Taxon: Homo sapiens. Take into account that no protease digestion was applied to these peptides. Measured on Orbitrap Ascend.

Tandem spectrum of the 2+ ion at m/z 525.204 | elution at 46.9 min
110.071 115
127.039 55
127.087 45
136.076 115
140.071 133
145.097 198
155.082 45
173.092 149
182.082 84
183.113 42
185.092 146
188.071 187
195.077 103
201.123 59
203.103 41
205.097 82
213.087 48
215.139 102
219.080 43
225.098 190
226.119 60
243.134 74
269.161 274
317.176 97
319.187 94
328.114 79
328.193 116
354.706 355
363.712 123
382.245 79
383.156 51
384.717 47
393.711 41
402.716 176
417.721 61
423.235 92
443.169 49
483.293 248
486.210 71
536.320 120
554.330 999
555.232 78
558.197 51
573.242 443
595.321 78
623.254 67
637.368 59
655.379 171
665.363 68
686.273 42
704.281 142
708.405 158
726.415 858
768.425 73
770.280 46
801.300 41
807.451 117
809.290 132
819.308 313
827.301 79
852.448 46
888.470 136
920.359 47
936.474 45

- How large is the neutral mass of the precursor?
  It is 1048.393 Da, since (m/z − 1.00728) × 2 gives that value.

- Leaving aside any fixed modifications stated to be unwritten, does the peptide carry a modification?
  No, there is none to report.

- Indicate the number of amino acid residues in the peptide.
  Residue count: 9.

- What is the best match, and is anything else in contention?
  ETDMSHSGW
Estimated confidence: very high, 99%

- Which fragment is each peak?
  imm H at 110.071, a2 at 203.103, y1 at 205.097, b2-H2O at 213.087, b3-H2O at 328.114, y4 at 486.210, y5-H2O at 555.232, y5 at 573.242, y6-H2O at 686.273, y6 at 704.281, b7-H2O at 770.280, y7-H2O at 801.300, y7 at 819.308, b8-H2O at 827.301, y8 at 920.359